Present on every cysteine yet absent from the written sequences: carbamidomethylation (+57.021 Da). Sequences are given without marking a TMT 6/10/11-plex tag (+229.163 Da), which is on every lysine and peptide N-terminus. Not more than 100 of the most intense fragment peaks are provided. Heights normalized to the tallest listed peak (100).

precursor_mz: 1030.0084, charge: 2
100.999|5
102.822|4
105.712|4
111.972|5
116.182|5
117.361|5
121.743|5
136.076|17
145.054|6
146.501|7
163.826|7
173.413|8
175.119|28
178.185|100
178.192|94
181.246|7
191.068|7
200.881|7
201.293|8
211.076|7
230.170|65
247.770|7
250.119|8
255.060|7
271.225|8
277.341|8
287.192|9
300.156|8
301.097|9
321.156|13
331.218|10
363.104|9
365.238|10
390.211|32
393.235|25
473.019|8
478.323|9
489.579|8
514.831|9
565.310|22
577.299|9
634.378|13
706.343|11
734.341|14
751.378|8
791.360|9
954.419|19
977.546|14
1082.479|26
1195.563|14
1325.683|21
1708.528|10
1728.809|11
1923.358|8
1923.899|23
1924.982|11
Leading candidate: TCNEGYQLLGEINYR [99%]
Modified residues: only the fixed ones; Molecular formula: C86[13C]4H140N23[15N]O29S; Protein: Complement factor H (CFH, P08603); Species: Homo sapiens; Measured neutral mass: 2058.002 Da; Termini: one end was not made by the enzyme; Order not fixed by the main ion series: C2-E4, G10-E11, I12-Y14
What each peak is: tag ion at 230.170, y1 at 175.119, b7 at 1082.479, y4 at 565.310, y11 at 1325.683, b6 at 954.419, imm(Y) at 136.076, b8 at 1195.563, b4 at 734.341, y8 at 977.546, y2-NH3 at 321.156, a4 at 706.343, y14 at 1728.809, b1 at 331.218, b5 at 791.360, a3 at 577.299, int LGE at 300.156, y6 at 751.378

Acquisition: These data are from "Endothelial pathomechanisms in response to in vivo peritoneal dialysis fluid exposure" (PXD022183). The specimen is from Homo sapiens. The peptides come from proteins digested with trypsin. Which instrument and fragmentation? Q Exactive and HCD.